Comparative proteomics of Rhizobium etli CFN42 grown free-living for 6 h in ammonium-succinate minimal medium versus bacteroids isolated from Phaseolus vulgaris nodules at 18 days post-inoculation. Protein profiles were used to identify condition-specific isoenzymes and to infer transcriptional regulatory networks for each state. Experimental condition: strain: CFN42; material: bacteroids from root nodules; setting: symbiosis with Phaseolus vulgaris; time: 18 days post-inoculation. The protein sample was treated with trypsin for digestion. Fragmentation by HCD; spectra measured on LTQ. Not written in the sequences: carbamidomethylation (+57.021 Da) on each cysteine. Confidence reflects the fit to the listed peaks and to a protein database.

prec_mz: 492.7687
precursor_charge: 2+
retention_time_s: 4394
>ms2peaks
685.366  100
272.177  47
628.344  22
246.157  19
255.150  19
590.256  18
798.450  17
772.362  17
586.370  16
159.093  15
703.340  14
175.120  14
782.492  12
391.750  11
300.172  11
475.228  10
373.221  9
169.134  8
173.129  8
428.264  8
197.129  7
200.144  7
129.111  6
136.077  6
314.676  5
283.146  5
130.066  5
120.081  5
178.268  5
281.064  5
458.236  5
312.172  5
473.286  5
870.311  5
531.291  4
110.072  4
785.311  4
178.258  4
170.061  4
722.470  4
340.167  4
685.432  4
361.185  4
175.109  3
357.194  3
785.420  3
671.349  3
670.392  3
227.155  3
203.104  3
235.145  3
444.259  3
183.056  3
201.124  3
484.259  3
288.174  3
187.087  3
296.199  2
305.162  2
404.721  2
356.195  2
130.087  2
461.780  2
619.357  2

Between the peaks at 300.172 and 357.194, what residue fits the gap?
The residue matching the gap of 57.022 is glycine (G), residue mass 57.021.

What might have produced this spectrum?
WLGPSAPTR, confident, 99%

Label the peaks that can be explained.
y1+ 175.120; y3+ 373.221; y4+ 444.259; y5+ 531.291; y6+ 628.344; y6++ 314.676; y7+ 685.366; y8+ 798.450; b2+ 300.172; b3+ 357.194; y3-NH3+ 356.195; a2+ 272.177; parent-NH3++ 484.259; Imm-W 159.093

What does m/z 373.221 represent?
Ion y3+ is the peak at m/z 373.221: the last 3 residues (PTR), charge 1+.

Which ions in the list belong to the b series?
b2 and b3.

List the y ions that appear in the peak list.
y1, y3, y4, y5, y6, y7 and y8.